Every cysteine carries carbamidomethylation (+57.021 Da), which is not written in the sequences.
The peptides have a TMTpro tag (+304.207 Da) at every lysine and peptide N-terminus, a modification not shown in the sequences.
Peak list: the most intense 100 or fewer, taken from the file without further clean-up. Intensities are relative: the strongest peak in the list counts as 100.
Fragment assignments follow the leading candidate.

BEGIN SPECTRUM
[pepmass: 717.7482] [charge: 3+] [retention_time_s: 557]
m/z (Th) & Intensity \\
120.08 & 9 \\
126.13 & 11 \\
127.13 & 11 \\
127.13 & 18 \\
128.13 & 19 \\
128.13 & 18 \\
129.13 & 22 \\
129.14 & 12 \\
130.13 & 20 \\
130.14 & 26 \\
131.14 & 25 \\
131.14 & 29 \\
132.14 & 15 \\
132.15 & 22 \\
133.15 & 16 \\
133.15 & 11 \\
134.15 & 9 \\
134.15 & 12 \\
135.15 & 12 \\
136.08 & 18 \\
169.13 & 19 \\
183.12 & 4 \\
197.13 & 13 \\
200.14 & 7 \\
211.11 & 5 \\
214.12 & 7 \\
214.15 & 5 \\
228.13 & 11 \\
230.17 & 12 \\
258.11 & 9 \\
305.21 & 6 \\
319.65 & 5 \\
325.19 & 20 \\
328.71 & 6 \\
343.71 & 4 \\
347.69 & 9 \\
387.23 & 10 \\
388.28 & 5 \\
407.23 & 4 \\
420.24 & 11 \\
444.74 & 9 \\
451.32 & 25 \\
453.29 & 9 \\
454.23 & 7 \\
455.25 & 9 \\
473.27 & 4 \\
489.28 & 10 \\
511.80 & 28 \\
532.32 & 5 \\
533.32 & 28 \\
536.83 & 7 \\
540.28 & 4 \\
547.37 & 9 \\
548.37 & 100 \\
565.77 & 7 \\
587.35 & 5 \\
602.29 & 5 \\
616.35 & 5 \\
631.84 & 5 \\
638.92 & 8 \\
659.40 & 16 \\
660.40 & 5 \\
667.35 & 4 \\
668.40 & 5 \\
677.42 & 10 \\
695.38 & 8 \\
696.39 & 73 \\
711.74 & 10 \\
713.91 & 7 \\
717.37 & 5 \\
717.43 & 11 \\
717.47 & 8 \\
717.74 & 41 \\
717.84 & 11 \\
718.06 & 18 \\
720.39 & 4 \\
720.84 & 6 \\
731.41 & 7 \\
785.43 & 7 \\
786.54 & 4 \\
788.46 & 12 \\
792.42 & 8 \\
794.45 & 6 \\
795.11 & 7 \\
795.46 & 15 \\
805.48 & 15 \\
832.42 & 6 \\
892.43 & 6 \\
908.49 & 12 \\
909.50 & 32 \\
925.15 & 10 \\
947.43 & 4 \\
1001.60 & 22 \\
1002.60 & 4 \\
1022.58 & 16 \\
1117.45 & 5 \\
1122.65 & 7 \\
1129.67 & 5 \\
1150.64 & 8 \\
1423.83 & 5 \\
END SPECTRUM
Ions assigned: 451.32 (y1), 548.37 (y2), 677.42 (y3), 805.48 (y4), 1001.60 (y6), 420.24 (b1), 533.32 (b2), 696.39 (b3), 795.46 (b4), 909.50 (b5), 1022.58 (b6), 1150.64 (b7), 659.40 (y3-H2O), 1122.65 (a7), 169.13 (internal PV-CO), 197.13 (internal PV), 200.14 (internal NI-CO), 214.12 (internal VN), 228.13 (internal NI), 258.11 (internal QE), 325.19 (internal QPV), 454.23 (internal PVQE), 136.08 (imm. Y), 305.21 (intact tag), 126.13 (reporter), 127.13 (reporter), 127.13 (reporter), 128.13 (reporter), 128.13 (reporter), 129.13 (reporter), 129.14 (reporter), 130.13 (reporter), 130.14 (reporter), 131.14 (reporter), 131.14 (reporter), 132.14 (reporter), 132.15 (reporter), 133.15 (reporter), 133.15 (reporter), 134.15 (reporter), 134.15 (reporter), 135.15 (reporter), 660.40 (y3-H2O isotope), 1002.60 (y6 isotope)
Suggested sequence: DLYVNIQPVQEPK, probability 99%
Modified residues: only the fixed ones; Elemental formula: C86[13C]14H161N19[15N]4O28; Precursor mass error: -0.2 ppm; From protein: RNA 3'-terminal phosphate cyclase (RTCA, O00442); Residues: 224-236; Species: Homo sapiens; Measured neutral mass: 2150.223 Da; Residues whose order the peaks leave open: P8-V9

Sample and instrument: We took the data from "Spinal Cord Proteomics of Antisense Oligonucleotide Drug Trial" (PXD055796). The sample material stems from Homo sapiens. Experimental condition: run type: fraction series; material: spinal cord tissue; extract: high-pH reversed-phase peptide fraction; fraction: 87. Proteins were proteolysed with trypsin. Instrument = Orbitrap Astral; fragmentation = HCD.